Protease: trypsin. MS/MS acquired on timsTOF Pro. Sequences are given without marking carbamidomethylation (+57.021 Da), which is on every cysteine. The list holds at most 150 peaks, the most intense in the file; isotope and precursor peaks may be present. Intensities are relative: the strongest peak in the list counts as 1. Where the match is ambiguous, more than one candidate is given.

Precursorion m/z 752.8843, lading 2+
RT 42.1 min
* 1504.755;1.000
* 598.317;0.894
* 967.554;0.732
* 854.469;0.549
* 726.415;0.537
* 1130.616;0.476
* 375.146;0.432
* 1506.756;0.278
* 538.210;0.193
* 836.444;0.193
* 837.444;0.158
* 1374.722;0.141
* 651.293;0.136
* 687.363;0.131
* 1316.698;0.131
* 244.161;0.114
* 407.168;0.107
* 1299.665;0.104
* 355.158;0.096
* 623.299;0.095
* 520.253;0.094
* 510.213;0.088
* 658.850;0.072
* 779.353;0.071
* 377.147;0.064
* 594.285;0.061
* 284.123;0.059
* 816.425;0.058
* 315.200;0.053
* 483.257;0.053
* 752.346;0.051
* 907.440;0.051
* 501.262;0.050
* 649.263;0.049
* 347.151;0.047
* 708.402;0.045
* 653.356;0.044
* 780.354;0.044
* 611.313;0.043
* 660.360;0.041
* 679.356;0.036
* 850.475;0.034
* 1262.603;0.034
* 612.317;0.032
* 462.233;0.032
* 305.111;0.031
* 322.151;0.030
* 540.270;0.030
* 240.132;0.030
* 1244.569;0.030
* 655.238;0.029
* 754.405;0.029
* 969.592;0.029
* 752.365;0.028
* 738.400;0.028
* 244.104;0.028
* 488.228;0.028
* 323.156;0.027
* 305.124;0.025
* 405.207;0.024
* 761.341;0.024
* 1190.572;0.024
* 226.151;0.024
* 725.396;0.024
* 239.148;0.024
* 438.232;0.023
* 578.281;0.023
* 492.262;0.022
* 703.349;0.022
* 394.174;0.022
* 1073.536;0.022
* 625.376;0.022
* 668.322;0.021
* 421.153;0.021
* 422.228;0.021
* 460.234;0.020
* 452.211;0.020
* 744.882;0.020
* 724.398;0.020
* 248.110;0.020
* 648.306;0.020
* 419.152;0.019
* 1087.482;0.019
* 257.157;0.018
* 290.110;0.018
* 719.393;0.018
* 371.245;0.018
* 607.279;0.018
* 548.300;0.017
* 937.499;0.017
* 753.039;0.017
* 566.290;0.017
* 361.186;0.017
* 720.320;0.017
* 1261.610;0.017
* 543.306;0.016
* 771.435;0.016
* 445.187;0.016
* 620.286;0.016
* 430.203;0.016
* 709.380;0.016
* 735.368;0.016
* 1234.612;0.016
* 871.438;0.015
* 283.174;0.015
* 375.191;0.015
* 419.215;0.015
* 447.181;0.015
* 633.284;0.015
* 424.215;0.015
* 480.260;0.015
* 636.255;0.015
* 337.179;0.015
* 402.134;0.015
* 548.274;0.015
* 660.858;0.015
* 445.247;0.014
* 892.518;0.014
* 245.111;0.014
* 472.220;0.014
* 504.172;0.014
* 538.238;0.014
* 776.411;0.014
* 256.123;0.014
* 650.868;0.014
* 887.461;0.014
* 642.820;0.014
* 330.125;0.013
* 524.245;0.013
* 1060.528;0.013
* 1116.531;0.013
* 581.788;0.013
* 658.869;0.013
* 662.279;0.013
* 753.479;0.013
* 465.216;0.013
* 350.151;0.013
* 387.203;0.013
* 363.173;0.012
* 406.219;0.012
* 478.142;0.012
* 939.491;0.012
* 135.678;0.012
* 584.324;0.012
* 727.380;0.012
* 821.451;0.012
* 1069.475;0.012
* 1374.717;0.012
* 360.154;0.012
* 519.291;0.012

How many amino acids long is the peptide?
Peptide length = 13 residues.

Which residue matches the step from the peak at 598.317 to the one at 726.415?
A difference of 128.098 is observed; it matches lysine (K), residue mass 128.095.

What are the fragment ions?
244.161,y2 +PK
315.200,y3 +A
501.262,y5 +GE
598.317,y6 +P
726.415,y7 +K
854.469,y8 +Q
967.554,y9 +L
1130.616,y10 +Y
1316.698,y11 +W
658.850,y11²⁺
687.363,y12²⁺ +G
375.146,b3 +MGW
538.210,b4 +Y
651.293,b5 +L
779.353,b6 +Q
907.440,b7 +K
1190.572,b10 +PGE
1261.610,b11 +A
483.257,y5-H2O
708.402,y7-H2O
709.380,y7-NH3
1299.665,y11-NH3
633.284,b5-H2O
761.341,b6-H2O
1244.569,b11-NH3
347.151,a3
510.213,a4
623.299,a5
1504.755,p
257.157,int QK
283.174,int KPG
284.123,int PGE
322.151,int WY-CO
350.151,int WY
355.158,int PGEA
407.168,int GWY
452.211,int PGEAP
520.253,int GWYL
780.354,b6 M+1

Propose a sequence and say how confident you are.
MGWYLQKPGEAPK
Est. probability: 99%

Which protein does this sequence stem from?
Uncharacterized protein LOC122135696 (LOC122135696, A0A9Q9ZS69, Cyprinus carpio), residues 63 to 75 (not unique: other genes encoding it, 3).

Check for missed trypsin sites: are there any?
Missed cleavages: none.

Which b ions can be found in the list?
b3, b4, b5, b6, b7, b10 and b11.

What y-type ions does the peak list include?
y2, y3, y5, y6, y7, y8, y9, y10, y11 and y12.